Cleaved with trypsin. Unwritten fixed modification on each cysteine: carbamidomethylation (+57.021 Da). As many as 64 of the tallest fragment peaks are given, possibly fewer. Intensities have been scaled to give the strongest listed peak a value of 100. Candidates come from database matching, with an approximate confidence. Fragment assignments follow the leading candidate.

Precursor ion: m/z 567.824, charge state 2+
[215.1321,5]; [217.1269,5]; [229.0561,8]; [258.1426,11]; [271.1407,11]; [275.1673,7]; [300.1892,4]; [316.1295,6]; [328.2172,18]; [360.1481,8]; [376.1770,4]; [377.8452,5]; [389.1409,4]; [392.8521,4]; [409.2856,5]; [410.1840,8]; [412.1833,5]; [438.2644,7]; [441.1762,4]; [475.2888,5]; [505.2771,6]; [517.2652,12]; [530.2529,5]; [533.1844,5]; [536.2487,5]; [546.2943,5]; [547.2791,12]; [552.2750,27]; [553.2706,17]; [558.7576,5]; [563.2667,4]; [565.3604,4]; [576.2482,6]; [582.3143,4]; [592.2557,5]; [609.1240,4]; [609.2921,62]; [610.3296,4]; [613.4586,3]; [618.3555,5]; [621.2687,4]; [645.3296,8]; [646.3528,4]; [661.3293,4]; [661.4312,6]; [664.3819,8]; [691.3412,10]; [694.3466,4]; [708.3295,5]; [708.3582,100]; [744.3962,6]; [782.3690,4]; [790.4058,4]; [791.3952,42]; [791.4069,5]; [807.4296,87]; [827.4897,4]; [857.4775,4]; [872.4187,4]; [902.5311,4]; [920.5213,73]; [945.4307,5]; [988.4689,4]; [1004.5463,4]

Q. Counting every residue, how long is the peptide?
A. 10 residues.

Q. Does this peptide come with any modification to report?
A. No modifications to list.

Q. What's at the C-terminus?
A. Lysine, i.e. K.

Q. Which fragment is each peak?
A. 708.3582: y6, 807.4296: y7, 920.5213: y8, 609.2921: y5, 552.2750: y4, 328.2172: b3, 258.1426: y2-NH3, 691.3412: y6-NH3, 275.1673: y2, 592.2557: y5-NH3, 409.2856: b4-H2O, 565.3604: b6-H2O, 790.4058: y7-NH3

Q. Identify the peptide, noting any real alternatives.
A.
#1 TLLVVGNYQK (99%)